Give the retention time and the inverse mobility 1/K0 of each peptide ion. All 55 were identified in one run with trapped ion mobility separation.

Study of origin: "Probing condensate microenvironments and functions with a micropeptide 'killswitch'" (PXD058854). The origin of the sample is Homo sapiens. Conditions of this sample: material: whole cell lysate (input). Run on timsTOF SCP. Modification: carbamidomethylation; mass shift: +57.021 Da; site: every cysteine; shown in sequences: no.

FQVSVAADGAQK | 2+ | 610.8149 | 24.4 min | 0.907
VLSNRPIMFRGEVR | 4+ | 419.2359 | 26.4 min | 0.764
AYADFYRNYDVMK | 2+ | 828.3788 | 34.7 min | 1.095
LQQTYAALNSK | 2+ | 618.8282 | 20.3 min | 0.936
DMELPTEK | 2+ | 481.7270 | 24.0 min | 0.812
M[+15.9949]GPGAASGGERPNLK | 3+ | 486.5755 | 13.5 min | 0.818
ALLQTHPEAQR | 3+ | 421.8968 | 16.5 min | 0.777
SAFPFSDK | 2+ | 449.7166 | 29.9 min | 0.774
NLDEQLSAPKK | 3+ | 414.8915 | 17.5 min | 0.713
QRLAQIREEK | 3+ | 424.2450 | 12.1 min | 0.734
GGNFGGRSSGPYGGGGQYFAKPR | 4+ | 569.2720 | 23.2 min | 0.884
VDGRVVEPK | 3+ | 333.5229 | 12.8 min | 0.702
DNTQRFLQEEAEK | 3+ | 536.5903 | 23.4 min | 0.793
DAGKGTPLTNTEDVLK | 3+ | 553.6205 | 30.2 min | 0.814
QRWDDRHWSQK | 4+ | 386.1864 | 14.3 min | 0.687
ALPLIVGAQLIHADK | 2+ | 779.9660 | 47.2 min | 1.141
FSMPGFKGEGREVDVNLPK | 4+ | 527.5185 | 38.4 min | 0.861
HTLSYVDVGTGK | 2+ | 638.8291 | 22.4 min | 0.953
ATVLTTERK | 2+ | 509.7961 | 12.5 min | 0.857
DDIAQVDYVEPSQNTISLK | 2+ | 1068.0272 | 39.7 min | 1.210
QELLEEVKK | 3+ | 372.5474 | 21.0 min | 0.684
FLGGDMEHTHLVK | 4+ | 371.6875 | 27.0 min | 0.721
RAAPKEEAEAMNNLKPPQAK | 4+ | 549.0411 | 20.5 min | 0.900
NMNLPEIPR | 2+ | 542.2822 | 35.7 min | 0.849
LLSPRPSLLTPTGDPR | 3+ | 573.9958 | 34.8 min | 0.862
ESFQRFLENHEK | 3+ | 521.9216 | 27.8 min | 0.774
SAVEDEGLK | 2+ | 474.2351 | 14.7 min | 0.811
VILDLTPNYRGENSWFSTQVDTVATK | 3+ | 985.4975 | 49.4 min | 1.039
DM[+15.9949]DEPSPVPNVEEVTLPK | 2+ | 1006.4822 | 41.4 min | 1.162
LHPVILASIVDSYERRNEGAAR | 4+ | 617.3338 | 41.8 min | 0.888
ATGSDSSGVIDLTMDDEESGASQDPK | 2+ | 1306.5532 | 35.2 min | 1.304
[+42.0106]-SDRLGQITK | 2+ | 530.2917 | 21.8 min | 0.871
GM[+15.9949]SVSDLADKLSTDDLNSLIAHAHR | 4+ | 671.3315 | 45.1 min | 0.875
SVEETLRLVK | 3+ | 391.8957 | 29.1 min | 0.704
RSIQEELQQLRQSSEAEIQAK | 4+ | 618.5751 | 40.4 min | 0.869
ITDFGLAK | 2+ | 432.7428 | 28.4 min | 0.771
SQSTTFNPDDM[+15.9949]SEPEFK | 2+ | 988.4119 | 28.4 min | 1.123
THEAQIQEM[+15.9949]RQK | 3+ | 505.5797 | 10.8 min | 0.776
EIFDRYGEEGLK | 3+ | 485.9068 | 28.1 min | 0.779
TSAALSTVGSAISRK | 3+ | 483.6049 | 26.7 min | 0.812
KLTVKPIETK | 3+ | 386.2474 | 15.9 min | 0.753
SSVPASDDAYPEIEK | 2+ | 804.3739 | 25.8 min | 1.050
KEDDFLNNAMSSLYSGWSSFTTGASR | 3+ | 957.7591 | 61.1 min | 1.023
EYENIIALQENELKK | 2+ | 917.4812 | 36.6 min | 1.164
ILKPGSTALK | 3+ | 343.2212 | 17.8 min | 0.673
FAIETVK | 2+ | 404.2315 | 26.4 min | 0.753
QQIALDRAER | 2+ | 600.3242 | 16.2 min | 0.937
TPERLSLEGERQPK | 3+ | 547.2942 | 17.2 min | 0.845
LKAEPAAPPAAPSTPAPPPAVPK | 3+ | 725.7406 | 28.9 min | 1.015
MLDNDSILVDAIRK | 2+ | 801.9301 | 40.6 min | 1.097
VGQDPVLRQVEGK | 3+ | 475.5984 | 23.4 min | 0.757
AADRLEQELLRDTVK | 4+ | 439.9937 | 35.1 min | 0.738
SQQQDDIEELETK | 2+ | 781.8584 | 24.8 min | 1.027
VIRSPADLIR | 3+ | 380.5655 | 31.8 min | 0.730
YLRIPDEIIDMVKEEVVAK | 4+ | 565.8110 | 58.7 min | 0.837